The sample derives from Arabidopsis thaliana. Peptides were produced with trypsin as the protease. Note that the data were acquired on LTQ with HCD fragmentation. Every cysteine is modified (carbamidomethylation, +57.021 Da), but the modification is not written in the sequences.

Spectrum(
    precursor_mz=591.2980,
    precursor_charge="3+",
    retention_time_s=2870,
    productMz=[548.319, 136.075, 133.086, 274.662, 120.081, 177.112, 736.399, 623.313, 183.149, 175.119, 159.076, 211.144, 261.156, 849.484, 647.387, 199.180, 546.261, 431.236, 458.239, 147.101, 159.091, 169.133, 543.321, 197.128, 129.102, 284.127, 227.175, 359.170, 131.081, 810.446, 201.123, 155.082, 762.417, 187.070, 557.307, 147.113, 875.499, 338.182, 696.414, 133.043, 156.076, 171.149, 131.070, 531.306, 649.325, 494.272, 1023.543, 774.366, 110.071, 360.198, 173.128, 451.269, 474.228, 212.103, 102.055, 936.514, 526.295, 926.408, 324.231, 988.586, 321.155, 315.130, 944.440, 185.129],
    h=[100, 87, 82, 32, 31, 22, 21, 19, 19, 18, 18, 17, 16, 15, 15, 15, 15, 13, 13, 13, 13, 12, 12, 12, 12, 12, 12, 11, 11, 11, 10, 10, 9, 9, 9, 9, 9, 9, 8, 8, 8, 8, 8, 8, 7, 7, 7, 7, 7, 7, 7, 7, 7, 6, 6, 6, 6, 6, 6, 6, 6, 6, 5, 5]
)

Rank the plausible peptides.
NPFVVCGSTYVPIYR (confidence 99%)

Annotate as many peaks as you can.
120.081 -> imm. F | 133.043 -> imm. C(cam) | 136.075 -> imm. Y | 175.119 -> y1 | 212.103 -> b2 | 274.662 -> y4++ | 321.155 -> y2-NH3 | 338.182 -> y2 | 359.170 -> b3 | 451.269 -> y3 | 458.239 -> b4 | 548.319 -> y4 | 557.307 -> b5 | 647.387 -> y5 | 774.366 -> b7 | 810.446 -> y6

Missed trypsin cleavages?
The peptide contains none.

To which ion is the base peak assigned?
Assignment for m/z 548.319: y4, i.e. the last 4 residues (PIYR), charge 1+.